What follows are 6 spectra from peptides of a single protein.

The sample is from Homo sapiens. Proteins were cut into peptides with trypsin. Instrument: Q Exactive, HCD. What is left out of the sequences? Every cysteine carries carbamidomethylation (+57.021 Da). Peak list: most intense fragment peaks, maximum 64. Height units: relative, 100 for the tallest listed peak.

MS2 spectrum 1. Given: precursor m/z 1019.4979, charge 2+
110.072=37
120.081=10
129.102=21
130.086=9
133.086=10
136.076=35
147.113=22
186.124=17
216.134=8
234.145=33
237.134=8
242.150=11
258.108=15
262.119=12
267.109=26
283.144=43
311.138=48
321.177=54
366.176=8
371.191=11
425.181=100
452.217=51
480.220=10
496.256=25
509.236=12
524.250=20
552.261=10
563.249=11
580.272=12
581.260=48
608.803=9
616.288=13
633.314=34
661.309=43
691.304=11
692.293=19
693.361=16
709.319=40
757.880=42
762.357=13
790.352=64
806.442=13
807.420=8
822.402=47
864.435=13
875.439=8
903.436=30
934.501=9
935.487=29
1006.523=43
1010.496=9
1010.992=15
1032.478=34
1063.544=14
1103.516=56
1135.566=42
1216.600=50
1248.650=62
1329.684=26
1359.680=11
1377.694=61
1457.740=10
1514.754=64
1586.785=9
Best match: YFNVHELEALLQEMSSK [99%]
Peak assignments: b3 (425.181), y13 (1514.754), b6 (790.352), y11 (1248.650), y12 (1377.694), b9 (1103.516), y3 (321.177), y4 (452.217), b10 (1216.600), y5 (581.260), b2 (311.138), y7 (822.402), y9 (1006.523), b5 (661.309), a2 (283.144), y13^2+ (757.880), y10 (1135.566), y6 (709.319), imm(H) (110.072), imm(Y) (136.076), a5 (633.314), b8 (1032.478), y2 (234.145), b7 (903.436), y8 (935.487), internal HE (267.109), b11 (1329.684), a4 (496.256), y1 (147.113), y1-18 (129.102), b4 (524.250), y6-17 (692.293), precursor-17^2+ (1010.992), internal QE (258.108), y15^2+ (864.435), a6 (762.357), internal FN (262.119), internal HELE (509.236), internal LQ (242.150), y6-18 (691.304), y5-18 (563.249), y12-18 (1359.680), internal LQE (371.191), internal NVHE (480.220), imm(F) (120.081), b12 (1457.740), b9^2+ (552.261), precursor-18^2+ (1010.496), b13 (1586.785), b10^2+ (608.803), y1-17 (130.086), y2-18 (216.134), internal VHE (366.176), internal VH (237.134), a7 (875.439), y14^2+ (807.420)

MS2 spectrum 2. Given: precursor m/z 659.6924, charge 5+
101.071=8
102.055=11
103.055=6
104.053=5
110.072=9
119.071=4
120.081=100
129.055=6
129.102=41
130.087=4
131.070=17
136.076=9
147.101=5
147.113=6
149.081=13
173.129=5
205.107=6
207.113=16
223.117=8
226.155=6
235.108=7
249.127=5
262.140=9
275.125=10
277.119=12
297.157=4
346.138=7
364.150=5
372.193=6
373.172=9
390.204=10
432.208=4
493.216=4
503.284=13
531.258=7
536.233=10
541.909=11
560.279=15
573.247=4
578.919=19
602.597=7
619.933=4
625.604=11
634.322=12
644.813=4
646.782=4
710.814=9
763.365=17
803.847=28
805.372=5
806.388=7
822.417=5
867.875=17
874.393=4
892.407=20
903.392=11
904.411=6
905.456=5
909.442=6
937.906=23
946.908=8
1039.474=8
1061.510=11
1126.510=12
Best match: HHSHANSQANHAQGEQASFESFEEMLQDK [99%]
Peak assignments: imm(F) (120.081), y1-18 (129.102), b15^2+ (803.847), y16^2+ (937.906), y7 (892.407), b16^3+ (578.919), y6 (763.365), b16^2+ (867.875), internal SF-28 (207.113), y4 (503.284), internal FE (277.119), y9 (1126.510), y5 (634.322), imm(E) (102.055), b17^2+ (903.392), b2 (275.125), b15^3+ (536.233), b13^2+ (710.814), imm(H) (110.072), y2 (262.140), y3-17 (373.172), y8 (1039.474), b18^2+ (946.908), imm(Q) (101.071), b17^3+ (602.597), internal SFE-18 (346.138), internal SF (235.108), y1 (147.113), imm(M) (104.053), internal SFE (364.150), b14^3+ (493.216), y7-18 (874.393), y1-17 (130.087), b12^2+ (646.782)

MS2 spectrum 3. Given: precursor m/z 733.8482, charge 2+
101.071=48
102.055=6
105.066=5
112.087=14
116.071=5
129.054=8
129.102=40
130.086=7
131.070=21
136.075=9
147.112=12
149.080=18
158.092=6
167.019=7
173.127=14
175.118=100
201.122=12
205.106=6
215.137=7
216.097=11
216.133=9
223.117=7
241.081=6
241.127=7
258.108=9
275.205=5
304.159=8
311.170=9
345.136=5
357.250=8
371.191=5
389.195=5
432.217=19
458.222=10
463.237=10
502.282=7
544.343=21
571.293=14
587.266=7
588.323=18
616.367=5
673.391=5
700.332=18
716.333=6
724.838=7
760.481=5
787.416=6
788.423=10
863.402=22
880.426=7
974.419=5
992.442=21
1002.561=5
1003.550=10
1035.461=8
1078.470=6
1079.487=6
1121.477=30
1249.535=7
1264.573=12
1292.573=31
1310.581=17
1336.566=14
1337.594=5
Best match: LSQEEYERQER [99%]
Peak assignments: y1 (175.118), imm(Q) (101.071), b10 (1292.573), y8-17 (1121.477), y6-17 (863.402), y7-17 (992.442), y3 (432.217), y5-17 (700.332), y4 (588.323), y10-17 (1336.566), imm(R-17) (112.087), a2 (173.127), y4-17 (571.293), a10 (1264.573), b2 (201.122), internal SQ (216.097), b4 (458.222), internal QE (258.108), b3-18 (311.170), imm(Y) (136.075), b8 (1035.461), y2 (304.159), b5 (587.266), y6 (880.426), precursor-18^2+ (724.838), y9-17 (1249.535), imm(E) (102.055), y1-17 (158.092)

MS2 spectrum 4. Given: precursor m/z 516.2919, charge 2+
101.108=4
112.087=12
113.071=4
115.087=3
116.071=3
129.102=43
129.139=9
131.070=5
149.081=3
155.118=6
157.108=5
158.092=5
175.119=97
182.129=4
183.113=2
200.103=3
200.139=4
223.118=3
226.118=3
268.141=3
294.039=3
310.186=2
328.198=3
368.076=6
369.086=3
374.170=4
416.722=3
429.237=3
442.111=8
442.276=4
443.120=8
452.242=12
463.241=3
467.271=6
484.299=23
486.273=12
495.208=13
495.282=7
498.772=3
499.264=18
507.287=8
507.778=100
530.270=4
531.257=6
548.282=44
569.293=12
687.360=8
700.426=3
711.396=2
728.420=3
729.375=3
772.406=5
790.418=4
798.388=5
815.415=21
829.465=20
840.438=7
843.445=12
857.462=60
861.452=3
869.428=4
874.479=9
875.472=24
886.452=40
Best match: KAQRPFER [99%]
Peak assignments: precursor-17^2+ (507.778), y1 (175.119), b7 (857.462), y4 (548.282), y7-17 (886.452), b4 (484.299), y6-17 (815.415), a7 (829.465), y7^2+ (452.242), imm(R-17) (112.087), y5-17 (687.360), precursor-18^2+ (507.287), b7-17 (840.438), b4-17 (467.271), y4-17 (531.257), y1-17 (158.092), y1-18 (157.108), y4-18 (530.270), internal PFE (374.170), b2-18 (182.129), a1 (101.108), b2 (200.139), b7^2+ (429.237), b6 (728.420), y6^2+ (416.722), b3 (328.198), internal AQ (200.103), a6 (700.426), b2-17 (183.113), b3-18 (310.186), b6-17 (711.396)

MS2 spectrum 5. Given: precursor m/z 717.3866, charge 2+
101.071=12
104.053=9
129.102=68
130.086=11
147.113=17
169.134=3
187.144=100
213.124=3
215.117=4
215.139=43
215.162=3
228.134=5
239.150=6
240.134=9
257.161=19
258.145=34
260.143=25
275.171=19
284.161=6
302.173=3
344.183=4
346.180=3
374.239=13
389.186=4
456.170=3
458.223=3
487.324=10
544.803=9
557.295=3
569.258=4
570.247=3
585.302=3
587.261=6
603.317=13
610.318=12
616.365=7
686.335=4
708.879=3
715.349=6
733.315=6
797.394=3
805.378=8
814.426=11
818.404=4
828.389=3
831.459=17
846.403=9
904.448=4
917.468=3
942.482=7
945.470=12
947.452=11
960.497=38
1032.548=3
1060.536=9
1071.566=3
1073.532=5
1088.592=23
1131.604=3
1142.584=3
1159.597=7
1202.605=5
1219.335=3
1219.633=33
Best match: TIMKENTELVQK [99%]
Peak assignments: a2 (187.144), y1-18 (129.102), b2 (215.139), y8 (960.497), y2-17 (258.145), y10 (1219.633), internal MK (260.143), y9 (1088.592), y2 (275.171), y2-18 (257.161), y1 (147.113), y7 (831.459), y3 (374.239), b5 (603.317), y10^2+ (610.318), imm(Q) (101.071), y7-17 (814.426), b8 (947.452), y1-17 (130.086), y4 (487.324), imm(M) (104.053), y9^2+ (544.803), b9 (1060.536), b10 (1159.597), y8-18 (942.482), y5 (616.365), internal VQ (228.134), y10-17 (1202.605), internal MKE (389.186), internal TEL (344.183), b7 (818.404), b5-18 (585.302), b10-17 (1142.584), b3 (346.180), precursor-17^2+ (708.879), internal NTEL (458.223), a10 (1131.604), y9-17 (1071.566)

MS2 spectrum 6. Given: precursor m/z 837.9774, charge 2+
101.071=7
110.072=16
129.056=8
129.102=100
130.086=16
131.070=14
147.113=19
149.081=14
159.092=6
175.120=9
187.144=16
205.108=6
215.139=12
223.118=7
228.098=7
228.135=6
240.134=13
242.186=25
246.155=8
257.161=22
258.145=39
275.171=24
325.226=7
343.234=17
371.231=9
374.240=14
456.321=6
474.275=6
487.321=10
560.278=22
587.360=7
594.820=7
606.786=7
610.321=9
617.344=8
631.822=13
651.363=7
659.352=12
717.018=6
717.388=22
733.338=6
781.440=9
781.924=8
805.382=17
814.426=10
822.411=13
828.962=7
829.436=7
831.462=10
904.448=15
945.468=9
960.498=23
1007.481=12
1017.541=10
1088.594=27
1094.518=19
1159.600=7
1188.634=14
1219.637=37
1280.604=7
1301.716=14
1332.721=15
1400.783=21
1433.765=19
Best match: LKTIMKENTELVQK [99%]
Peak assignments: y1-18 (129.102), y2-17 (258.145), y10 (1219.637), y9 (1088.594), b2 (242.186), y2 (275.171), y8 (960.498), y12^2+ (717.388), y2-18 (257.161), b12 (1400.783), y1 (147.113), y12 (1433.765), b3 (343.234), y1-17 (130.086), internal TI-28 (187.144), y11 (1332.721), b10 (1188.634), b11 (1301.716), y3 (374.240), internal TI (215.139), y7 (831.462), y4 (487.321), y7-17 (814.426), y10^2+ (610.321), y13^2+ (781.440), b10^2+ (594.820), b3-18 (325.226), imm(Q) (101.071), b11^2+ (651.363), b5 (587.360), internal VQ (228.135), internal KTIM (474.275), b4 (456.321)
Likely co-fragmented peptide: NNYRNAHSATTWSGQYVGGAEAR, 3+, precursor 837.39. Ions: y1 (175.120), y2 (246.155), y6 (560.278), y7 (659.352), b6 (733.338), y8 (822.411), y11 (1094.518), y12 (1280.604)

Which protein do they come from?
Transport and Golgi organization protein 1 homolog (MIA3, Q5JRA6).